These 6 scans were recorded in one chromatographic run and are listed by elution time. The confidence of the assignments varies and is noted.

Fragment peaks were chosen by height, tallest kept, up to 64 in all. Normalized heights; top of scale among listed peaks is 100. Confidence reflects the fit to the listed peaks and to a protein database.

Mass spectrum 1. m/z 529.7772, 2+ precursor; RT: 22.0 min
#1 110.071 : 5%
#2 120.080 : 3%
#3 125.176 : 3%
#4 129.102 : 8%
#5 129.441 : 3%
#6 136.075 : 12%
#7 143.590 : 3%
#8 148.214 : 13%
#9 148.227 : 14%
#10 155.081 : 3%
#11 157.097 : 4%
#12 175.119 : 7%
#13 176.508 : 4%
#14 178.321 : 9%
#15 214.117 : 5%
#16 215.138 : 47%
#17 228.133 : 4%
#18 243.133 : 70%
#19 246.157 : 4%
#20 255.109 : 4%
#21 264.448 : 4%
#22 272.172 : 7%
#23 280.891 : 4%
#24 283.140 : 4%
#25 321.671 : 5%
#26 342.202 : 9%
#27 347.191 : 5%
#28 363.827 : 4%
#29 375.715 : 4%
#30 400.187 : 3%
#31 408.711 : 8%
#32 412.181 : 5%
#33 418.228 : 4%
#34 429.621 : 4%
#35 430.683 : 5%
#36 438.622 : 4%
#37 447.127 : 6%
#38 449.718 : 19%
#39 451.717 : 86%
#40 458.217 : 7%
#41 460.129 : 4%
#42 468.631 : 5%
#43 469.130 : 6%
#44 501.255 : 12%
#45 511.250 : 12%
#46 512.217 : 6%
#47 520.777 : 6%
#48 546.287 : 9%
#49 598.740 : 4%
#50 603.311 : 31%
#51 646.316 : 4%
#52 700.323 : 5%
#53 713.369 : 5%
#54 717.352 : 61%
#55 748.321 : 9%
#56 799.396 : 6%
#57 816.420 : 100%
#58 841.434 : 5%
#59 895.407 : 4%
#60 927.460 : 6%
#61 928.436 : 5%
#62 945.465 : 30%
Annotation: 129.102 -> y1-H2O | 214.117 -> internal-VN | 215.138 -> a2 | 243.133 -> b2 | 342.202 -> b3 | 347.191 -> y3 | 408.711 -> y9++ | 418.228 -> y4 | 520.777 -> parent-H2O++ | 546.287 -> y6 | 603.311 -> y7 | 700.323 -> y8-NH3 | 717.352 -> y8 | 799.396 -> y9-NH3 | 816.420 -> y9 | 895.407 -> b10-NH3 | 927.460 -> y10-H2O | 928.436 -> y10-NH3 | 945.465 -> y10
Leading candidate: IEVNGGAAAEK
Chance of being right: 99%
Peptide ends: one end was not made by the enzyme

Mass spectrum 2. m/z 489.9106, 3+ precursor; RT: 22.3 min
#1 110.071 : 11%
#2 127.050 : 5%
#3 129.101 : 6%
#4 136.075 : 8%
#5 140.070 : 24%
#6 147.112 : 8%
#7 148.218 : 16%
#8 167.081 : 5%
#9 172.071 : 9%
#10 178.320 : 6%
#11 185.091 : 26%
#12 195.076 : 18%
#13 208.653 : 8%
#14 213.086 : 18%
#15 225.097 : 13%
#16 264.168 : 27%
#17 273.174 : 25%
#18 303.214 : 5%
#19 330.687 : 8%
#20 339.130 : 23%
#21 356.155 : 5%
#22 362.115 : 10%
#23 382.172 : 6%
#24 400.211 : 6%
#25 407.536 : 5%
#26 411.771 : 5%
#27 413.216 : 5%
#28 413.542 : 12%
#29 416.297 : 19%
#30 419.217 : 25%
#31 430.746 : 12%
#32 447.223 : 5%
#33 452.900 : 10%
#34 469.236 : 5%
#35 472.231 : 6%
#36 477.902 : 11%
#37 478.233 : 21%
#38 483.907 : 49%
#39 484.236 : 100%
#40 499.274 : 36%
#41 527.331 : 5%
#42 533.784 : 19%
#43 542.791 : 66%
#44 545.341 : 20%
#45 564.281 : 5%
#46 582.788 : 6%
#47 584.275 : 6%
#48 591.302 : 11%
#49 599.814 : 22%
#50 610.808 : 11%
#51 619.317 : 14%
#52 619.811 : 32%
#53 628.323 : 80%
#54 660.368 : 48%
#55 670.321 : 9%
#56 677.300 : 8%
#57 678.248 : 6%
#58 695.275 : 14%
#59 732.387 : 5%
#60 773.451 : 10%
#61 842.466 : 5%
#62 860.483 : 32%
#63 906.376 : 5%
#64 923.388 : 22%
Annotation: 110.071 -> Imm-H | 129.101 -> y1-H2O | 147.112 -> y1 | 172.071 -> internal-GN | 185.091 -> a2 | 195.076 -> b2-H2O | 208.653 -> y3++ | 213.086 -> b2 | 225.097 -> internal-SH | 264.168 -> y4-H2O++ | 273.174 -> y4++ | 303.214 -> y2 | 330.687 -> y5++ | 400.211 -> y10+++ | 416.297 -> y3 | 419.217 -> y11+++ | 430.746 -> y7++ | 452.900 -> y12+++ | 483.907 -> parent-H2O+++ | 484.236 -> parent-NH3+++ | 499.274 -> y8++ | 527.331 -> y4-H2O | 533.784 -> y9-H2O++ | 542.791 -> y9++ | 545.341 -> y4 | 591.302 -> y10-NH3++ | 599.814 -> y10++ | 619.317 -> y11-H2O++ | 619.811 -> y11-NH3++ | 628.323 -> y11++ | 660.368 -> y5 | 678.248 -> b7-NH3 | 695.275 -> b7 | 773.451 -> y6 | 842.466 -> y7-H2O | 860.483 -> y7 | 923.388 -> b9
Leading candidate: (-18.01)-ETGNSHSLDELRK
Chance of being right: 70%

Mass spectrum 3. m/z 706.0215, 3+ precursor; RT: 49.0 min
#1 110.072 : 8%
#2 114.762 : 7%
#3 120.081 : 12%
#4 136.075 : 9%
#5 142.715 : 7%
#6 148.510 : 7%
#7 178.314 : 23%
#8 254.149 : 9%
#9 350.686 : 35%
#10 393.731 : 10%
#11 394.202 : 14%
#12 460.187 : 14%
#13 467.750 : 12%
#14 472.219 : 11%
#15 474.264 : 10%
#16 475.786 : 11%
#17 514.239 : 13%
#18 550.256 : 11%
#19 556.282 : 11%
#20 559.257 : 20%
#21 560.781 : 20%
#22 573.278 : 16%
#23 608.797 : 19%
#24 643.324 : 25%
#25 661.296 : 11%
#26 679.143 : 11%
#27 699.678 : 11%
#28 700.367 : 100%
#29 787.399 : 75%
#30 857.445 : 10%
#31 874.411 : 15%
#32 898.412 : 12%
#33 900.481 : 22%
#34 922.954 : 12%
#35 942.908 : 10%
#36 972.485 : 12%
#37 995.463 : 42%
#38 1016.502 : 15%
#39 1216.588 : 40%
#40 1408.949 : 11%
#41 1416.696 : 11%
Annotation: 254.149 -> b3-H2O | 350.686 -> y6++ | 394.202 -> y7++ | 474.264 -> y4 | 573.278 -> b11++ | 608.797 -> b12++ | 700.367 -> y6 | 787.399 -> y7 | 900.481 -> y8 | 922.954 -> y17++ | 972.485 -> y18++ | 1016.502 -> b10 | 1216.588 -> b12 | 1416.696 -> b14
Leading candidate: ATVTSRN(+0.98)GVEEALSPEEVAR
Chance of being right: 80%

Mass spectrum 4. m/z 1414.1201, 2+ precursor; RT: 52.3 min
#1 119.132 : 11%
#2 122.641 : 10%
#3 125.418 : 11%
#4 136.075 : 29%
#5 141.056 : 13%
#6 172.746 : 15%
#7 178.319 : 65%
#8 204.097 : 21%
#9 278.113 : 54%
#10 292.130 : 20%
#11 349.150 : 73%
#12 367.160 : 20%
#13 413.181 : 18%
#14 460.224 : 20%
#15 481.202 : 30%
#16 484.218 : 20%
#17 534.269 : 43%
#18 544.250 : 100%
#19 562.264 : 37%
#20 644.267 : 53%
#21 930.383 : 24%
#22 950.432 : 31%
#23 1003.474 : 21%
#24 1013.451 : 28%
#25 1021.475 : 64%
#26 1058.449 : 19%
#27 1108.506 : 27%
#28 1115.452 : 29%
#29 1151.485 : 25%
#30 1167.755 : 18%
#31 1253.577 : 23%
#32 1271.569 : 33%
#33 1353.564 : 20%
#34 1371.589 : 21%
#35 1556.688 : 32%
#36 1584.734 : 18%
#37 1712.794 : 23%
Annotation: 136.075 -> Imm-Y | 204.097 -> y2 | 278.113 -> internal-GGY | 292.130 -> internal-QY | 349.150 -> y3-H2O | 367.160 -> y3 | 481.202 -> y5 | 534.269 -> a7 | 544.250 -> b7-H2O | 562.264 -> b7 | 644.267 -> y6 | 930.383 -> y9 | 950.432 -> b10 | 1003.474 -> b11-H2O | 1021.475 -> b11 | 1058.449 -> y10 | 1108.506 -> b12 | 1253.577 -> b13-H2O | 1271.569 -> b13 | 1353.564 -> y13-H2O | 1371.589 -> y13 | 1556.688 -> y15 | 1584.734 -> b16 | 1712.794 -> b17
Leading candidate: GVGAGGYPQYASYGQQQGQQSAYGGYAN
Chance of being right: 99%
Peptide ends: one end was not made by the enzyme

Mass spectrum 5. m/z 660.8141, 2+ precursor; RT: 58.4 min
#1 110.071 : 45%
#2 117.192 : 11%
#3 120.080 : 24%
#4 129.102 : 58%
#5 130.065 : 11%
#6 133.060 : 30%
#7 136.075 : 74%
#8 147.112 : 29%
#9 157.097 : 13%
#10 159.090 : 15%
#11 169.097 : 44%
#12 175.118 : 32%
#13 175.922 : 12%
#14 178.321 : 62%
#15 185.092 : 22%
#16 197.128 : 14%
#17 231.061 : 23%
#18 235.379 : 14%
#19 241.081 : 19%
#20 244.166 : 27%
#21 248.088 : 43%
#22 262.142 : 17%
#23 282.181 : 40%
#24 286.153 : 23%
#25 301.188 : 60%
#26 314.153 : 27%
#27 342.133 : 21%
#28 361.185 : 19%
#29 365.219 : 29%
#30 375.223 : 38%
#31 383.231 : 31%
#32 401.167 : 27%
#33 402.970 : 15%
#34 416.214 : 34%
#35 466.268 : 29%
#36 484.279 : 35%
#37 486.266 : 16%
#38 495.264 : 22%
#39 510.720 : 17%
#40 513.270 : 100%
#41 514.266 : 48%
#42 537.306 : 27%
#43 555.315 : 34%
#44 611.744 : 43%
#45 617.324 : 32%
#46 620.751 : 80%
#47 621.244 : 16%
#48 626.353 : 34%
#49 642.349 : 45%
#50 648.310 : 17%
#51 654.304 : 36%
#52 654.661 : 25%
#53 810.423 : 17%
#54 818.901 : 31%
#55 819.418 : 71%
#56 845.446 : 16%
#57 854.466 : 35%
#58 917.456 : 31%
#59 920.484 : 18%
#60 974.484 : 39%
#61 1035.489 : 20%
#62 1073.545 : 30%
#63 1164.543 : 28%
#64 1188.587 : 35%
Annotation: 110.071 -> Imm-H | 120.080 -> Imm-F | 129.102 -> a2 | 133.060 -> y1 | 136.075 -> Imm-Y | 157.097 -> b2 | 231.061 -> y2-NH3 | 248.088 -> y2 | 621.244 -> y6-NH3 | 917.456 -> b8 | 974.484 -> b9 | 1035.489 -> y9 | 1073.545 -> b10 | 1164.543 -> y10 | 1188.587 -> b11
Leading candidate: GVEFIHAYGVDN
Chance of being right: 99%
Peptide ends: one end was not made by the enzyme

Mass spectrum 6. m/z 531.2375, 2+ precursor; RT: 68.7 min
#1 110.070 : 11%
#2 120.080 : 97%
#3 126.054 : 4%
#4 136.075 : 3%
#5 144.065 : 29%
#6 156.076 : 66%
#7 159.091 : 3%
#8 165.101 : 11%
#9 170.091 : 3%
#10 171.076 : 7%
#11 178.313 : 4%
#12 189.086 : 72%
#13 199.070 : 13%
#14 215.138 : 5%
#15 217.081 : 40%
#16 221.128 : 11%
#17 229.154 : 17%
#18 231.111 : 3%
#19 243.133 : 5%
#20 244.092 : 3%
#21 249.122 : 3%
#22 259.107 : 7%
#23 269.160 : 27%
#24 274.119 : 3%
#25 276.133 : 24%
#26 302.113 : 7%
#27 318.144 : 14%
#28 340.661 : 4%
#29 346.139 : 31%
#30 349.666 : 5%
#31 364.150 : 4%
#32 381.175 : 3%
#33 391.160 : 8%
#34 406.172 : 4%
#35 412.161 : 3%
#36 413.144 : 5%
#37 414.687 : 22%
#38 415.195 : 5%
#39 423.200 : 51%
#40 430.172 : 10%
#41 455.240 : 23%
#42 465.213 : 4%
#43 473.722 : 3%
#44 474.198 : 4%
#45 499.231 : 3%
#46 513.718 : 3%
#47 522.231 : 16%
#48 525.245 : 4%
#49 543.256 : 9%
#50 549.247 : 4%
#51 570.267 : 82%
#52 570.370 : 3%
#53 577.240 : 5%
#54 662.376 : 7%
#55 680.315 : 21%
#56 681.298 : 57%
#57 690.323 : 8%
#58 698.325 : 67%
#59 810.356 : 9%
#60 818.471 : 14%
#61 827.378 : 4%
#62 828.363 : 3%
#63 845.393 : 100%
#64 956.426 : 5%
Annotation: 110.070 -> Imm-H | 120.080 -> Imm-F | 156.076 -> y1 | 159.091 -> Imm-W | 189.086 -> a2 | 199.070 -> b2-H2O | 217.081 -> b2 | 221.128 -> internal-TF-CO | 231.111 -> internal-TF-H2O | 244.092 -> internal-QD | 249.122 -> internal-TF | 269.160 -> y2 | 274.119 -> internal-DW-CO | 276.133 -> internal-FQ | 302.113 -> internal-DW | 340.661 -> y5-H2O++ | 346.139 -> b3-H2O | 349.666 -> y5++ | 364.150 -> b3 | 391.160 -> internal-FQD | 414.687 -> y6-NH3++ | 415.195 -> internal-DWL | 423.200 -> y6++ | 430.172 -> internal-QDW | 455.240 -> y3 | 465.213 -> y7-NH3++ | 473.722 -> y7++ | 474.198 -> b4-H2O | 522.231 -> parent-H2O++ | 543.256 -> internal-QDWL | 570.267 -> y4 | 577.240 -> internal-FQDW | 680.315 -> y5-H2O | 681.298 -> y5-NH3 | 698.325 -> y5 | 827.378 -> y6-H2O | 828.363 -> y6-NH3 | 845.393 -> y6
Leading candidate: DTFQDWLH
Chance of being right: 99%
Peptide ends: one end was not made by the enzyme

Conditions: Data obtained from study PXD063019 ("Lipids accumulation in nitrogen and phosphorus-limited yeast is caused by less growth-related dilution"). Organisms in this study: Yarrowia lipolytica and Rhodotorula toruloides. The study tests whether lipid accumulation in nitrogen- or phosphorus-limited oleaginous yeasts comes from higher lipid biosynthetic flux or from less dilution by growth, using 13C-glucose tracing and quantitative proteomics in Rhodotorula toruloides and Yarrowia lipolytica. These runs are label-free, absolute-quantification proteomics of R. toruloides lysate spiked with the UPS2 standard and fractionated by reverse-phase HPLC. Sample details: strain: IFO0880; material: cells; method: label-free data-dependent acquisition, Orbitrap Fusion Lumos. Proteins were digested with trypsin. Which fragmentation method? HCD.